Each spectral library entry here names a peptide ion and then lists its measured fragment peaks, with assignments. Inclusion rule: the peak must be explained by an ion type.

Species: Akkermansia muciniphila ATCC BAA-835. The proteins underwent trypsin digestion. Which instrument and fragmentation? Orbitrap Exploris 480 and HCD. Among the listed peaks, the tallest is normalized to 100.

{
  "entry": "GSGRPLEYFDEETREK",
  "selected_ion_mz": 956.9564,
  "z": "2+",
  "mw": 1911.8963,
  "ms2": [
  {"mz": 129.102, "i": 3, "ann": "y1-H2O"},
  {"mz": 147.113, "i": 2, "ann": "y1"},
  {"mz": 330.189, "i": 2, "ann": "a4"},
  {"mz": 341.157, "i": 2, "ann": "b4-NH3"},
  {"mz": 358.183, "i": 28, "ann": "b4"},
  {"mz": 533.304, "i": 27, "ann": "y4"},
  {"mz": 568.319, "i": 2, "ann": "b6"},
  {"mz": 662.347, "i": 10, "ann": "y5"},
  {"mz": 697.363, "i": 12, "ann": "b7"},
  {"mz": 773.376, "i": 3, "ann": "y6-H2O"},
  {"mz": 774.369, "i": 2, "ann": "y6-NH3"},
  {"mz": 778.368, "i": 6, "ann": "y12++"},
  {"mz": 791.390, "i": 46, "ann": "y6"},
  {"mz": 819.382, "i": 16, "ann": "b14++"},
  {"mz": 847.905, "i": 2, "ann": "y13-NH3++"},
  {"mz": 860.422, "i": 2, "ann": "b8"},
  {"mz": 875.395, "i": 2, "ann": "b15-NH3++"},
  {"mz": 876.419, "i": 1, "ann": "y14-NH3++"},
  {"mz": 883.906, "i": 16, "ann": "b15++"},
  {"mz": 889.395, "i": 2, "ann": "y7-NH3"},
  {"mz": 906.419, "i": 3, "ann": "y7"},
  {"mz": 947.951, "i": 59, "ann": "precursor-H2O++"},
  {"mz": 948.447, "i": 100, "ann": "precursor-NH3++"},
  {"mz": 1007.490, "i": 3, "ann": "b9"},
  {"mz": 1053.487, "i": 3, "ann": "y8"},
  {"mz": 1122.522, "i": 47, "ann": "b10"},
  {"mz": 1216.550, "i": 11, "ann": "y9"},
  {"mz": 1251.563, "i": 7, "ann": "b11"},
  {"mz": 1380.610, "i": 19, "ann": "b12"},
  {"mz": 1537.720, "i": 2, "ann": "y12-H2O"},
  {"mz": 1538.688, "i": 2, "ann": "y12-NH3"},
  {"mz": 1555.728, "i": 18, "ann": "y12"}
]
}
Confidence in the match: almost certain, 99%

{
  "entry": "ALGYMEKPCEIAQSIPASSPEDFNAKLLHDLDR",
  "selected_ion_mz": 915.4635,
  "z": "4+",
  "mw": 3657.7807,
  "ms2": [
  {"mz": 101.071, "i": 4, "ann": "immonium Q"},
  {"mz": 110.071, "i": 3, "ann": "immonium H"},
  {"mz": 120.081, "i": 7, "ann": "immonium F"},
  {"mz": 136.076, "i": 7, "ann": "immonium Y"},
  {"mz": 157.134, "i": 7, "ann": "a2"},
  {"mz": 175.119, "i": 11, "ann": "y1"},
  {"mz": 185.129, "i": 5, "ann": "b2"},
  {"mz": 242.150, "i": 3, "ann": "b3"},
  {"mz": 343.163, "i": 3, "ann": "int(PASS)"},
  {"mz": 377.220, "i": 4, "ann": "a4"},
  {"mz": 386.203, "i": 4, "ann": "y3-NH3"},
  {"mz": 403.229, "i": 5, "ann": "y3"},
  {"mz": 405.215, "i": 3, "ann": "b4"},
  {"mz": 518.254, "i": 3, "ann": "y4"},
  {"mz": 618.291, "i": 4, "ann": "b11++"},
  {"mz": 653.808, "i": 3, "ann": "b12++"},
  {"mz": 655.316, "i": 7, "ann": "y5"},
  {"mz": 665.293, "i": 3, "ann": "b6"},
  {"mz": 675.675, "i": 12, "ann": "y18+++"},
  {"mz": 717.843, "i": 3, "ann": "b13++"},
  {"mz": 742.373, "i": 3, "ann": "y20+++"},
  {"mz": 752.353, "i": 13, "ann": "b14-H2O++"},
  {"mz": 761.363, "i": 8, "ann": "b14++"},
  {"mz": 768.401, "i": 6, "ann": "y6"},
  {"mz": 793.391, "i": 3, "ann": "b7"},
  {"mz": 833.429, "i": 4, "ann": "y14-NH3++"},
  {"mz": 841.931, "i": 12, "ann": "y14++"},
  {"mz": 842.432, "i": 15, "ann": "y14++ M+1"},
  {"mz": 881.488, "i": 5, "ann": "y7"},
  {"mz": 885.447, "i": 7, "ann": "y15++"},
  {"mz": 928.964, "i": 11, "ann": "y16++"},
  {"mz": 964.476, "i": 7, "ann": "y17++"},
  {"mz": 1003.998, "i": 5, "ann": "y18-H2O++"},
  {"mz": 1004.502, "i": 9, "ann": "y18-NH3++"},
  {"mz": 1009.574, "i": 3, "ann": "y8"},
  {"mz": 1013.008, "i": 100, "ann": "y18++"},
  {"mz": 1069.545, "i": 4, "ann": "y19++"},
  {"mz": 1122.505, "i": 8, "ann": "b10"},
  {"mz": 1194.661, "i": 3, "ann": "y10"},
  {"mz": 1235.578, "i": 9, "ann": "b11"},
  {"mz": 1306.620, "i": 8, "ann": "b12"},
  {"mz": 1341.725, "i": 3, "ann": "y11"},
  {"mz": 1504.696, "i": 3, "ann": "b14-NH3"}
]
}
Confidence in the match: highly likely, 90%

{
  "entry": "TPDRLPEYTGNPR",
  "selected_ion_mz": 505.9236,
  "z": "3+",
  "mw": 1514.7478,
  "ms2": [
  {"mz": 136.076, "i": 52, "ann": "immonium Y"},
  {"mz": 159.076, "i": 2, "ann": "int(TG)"},
  {"mz": 171.113, "i": 12, "ann": "a2"},
  {"mz": 175.119, "i": 6, "ann": "y1"},
  {"mz": 199.108, "i": 6, "ann": "b2"},
  {"mz": 227.103, "i": 5, "ann": "int(PE)"},
  {"mz": 255.146, "i": 11, "ann": "y2-NH3"},
  {"mz": 272.172, "i": 12, "ann": "y2"},
  {"mz": 272.646, "i": 6, "ann": "y5++"},
  {"mz": 292.164, "i": 6, "ann": "b5++"},
  {"mz": 331.685, "i": 4, "ann": "b6-H2O++"},
  {"mz": 340.690, "i": 17, "ann": "b6++"},
  {"mz": 354.177, "i": 3, "ann": "y6++"},
  {"mz": 369.188, "i": 6, "ann": "y3-NH3"},
  {"mz": 386.215, "i": 9, "ann": "y3"},
  {"mz": 396.204, "i": 3, "ann": "b7-H2O++"},
  {"mz": 405.212, "i": 11, "ann": "b7++"},
  {"mz": 426.210, "i": 2, "ann": "y4-NH3"},
  {"mz": 443.236, "i": 67, "ann": "y4"},
  {"mz": 467.226, "i": 5, "ann": "y8++"},
  {"mz": 470.233, "i": 8, "ann": "b4"},
  {"mz": 472.240, "i": 24, "ann": "y12+++"},
  {"mz": 477.738, "i": 4, "ann": "b8-H2O++"},
  {"mz": 482.271, "i": 10, "ann": "int(PDRL)"},
  {"mz": 486.743, "i": 7, "ann": "b8++"},
  {"mz": 526.270, "i": 2, "ann": "y5-H2O"},
  {"mz": 544.283, "i": 78, "ann": "y5"},
  {"mz": 555.324, "i": 4, "ann": "a5"},
  {"mz": 565.310, "i": 3, "ann": "b5-H2O"},
  {"mz": 583.319, "i": 23, "ann": "b5"},
  {"mz": 601.819, "i": 17, "ann": "y10++"},
  {"mz": 650.327, "i": 14, "ann": "y11-H2O++"},
  {"mz": 659.331, "i": 57, "ann": "y11++"},
  {"mz": 680.373, "i": 3, "ann": "b6"},
  {"mz": 689.332, "i": 3, "ann": "y6-H2O"},
  {"mz": 698.854, "i": 17, "ann": "y12-H2O++"},
  {"mz": 707.347, "i": 52, "ann": "y6"},
  {"mz": 707.857, "i": 100, "ann": "y12++"},
  {"mz": 781.420, "i": 6, "ann": "a7"},
  {"mz": 791.408, "i": 4, "ann": "b7-H2O"},
  {"mz": 809.417, "i": 37, "ann": "b7"},
  {"mz": 818.384, "i": 5, "ann": "y7-H2O"},
  {"mz": 836.391, "i": 13, "ann": "y7"},
  {"mz": 933.442, "i": 12, "ann": "y8"},
  {"mz": 972.488, "i": 9, "ann": "b8"}
]
}
Confidence in the match: almost certain, 99%

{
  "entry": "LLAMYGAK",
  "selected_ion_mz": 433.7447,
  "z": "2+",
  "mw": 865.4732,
  "ms2": [
  {"mz": 104.053, "i": 2, "ann": "immonium M"},
  {"mz": 129.102, "i": 10, "ann": "y1-H2O"},
  {"mz": 130.085, "i": 2, "ann": "y1-NH3"},
  {"mz": 136.076, "i": 4, "ann": "immonium Y"},
  {"mz": 147.113, "i": 5, "ann": "y1"},
  {"mz": 157.133, "i": 2, "ann": "int(LA-CO)"},
  {"mz": 175.090, "i": 2, "ann": "int(AM-CO)"},
  {"mz": 185.128, "i": 2, "ann": "int(LA)"},
  {"mz": 199.180, "i": 55, "ann": "a2"},
  {"mz": 200.140, "i": 2, "ann": "y2-H2O"},
  {"mz": 201.124, "i": 1, "ann": "y2-NH3"},
  {"mz": 203.083, "i": 2, "ann": "int(AM)"},
  {"mz": 218.150, "i": 5, "ann": "y2"},
  {"mz": 221.092, "i": 2, "ann": "int(YG)"},
  {"mz": 227.175, "i": 14, "ann": "b2"},
  {"mz": 257.160, "i": 2, "ann": "y3-H2O"},
  {"mz": 275.170, "i": 14, "ann": "y3"},
  {"mz": 292.128, "i": 3, "ann": "int(YGA)"},
  {"mz": 295.112, "i": 1, "ann": "int(MY)"},
  {"mz": 298.212, "i": 2, "ann": "b3"},
  {"mz": 316.168, "i": 1, "ann": "int(LAM)"},
  {"mz": 352.133, "i": 2, "ann": "int(MYG)"},
  {"mz": 423.170, "i": 5, "ann": "int(AMYG)"},
  {"mz": 438.235, "i": 26, "ann": "y4"},
  {"mz": 569.275, "i": 16, "ann": "y5"},
  {"mz": 640.312, "i": 100, "ann": "y6"},
  {"mz": 753.397, "i": 33, "ann": "y7"}
]
}
Confidence in the match: almost certain, 99%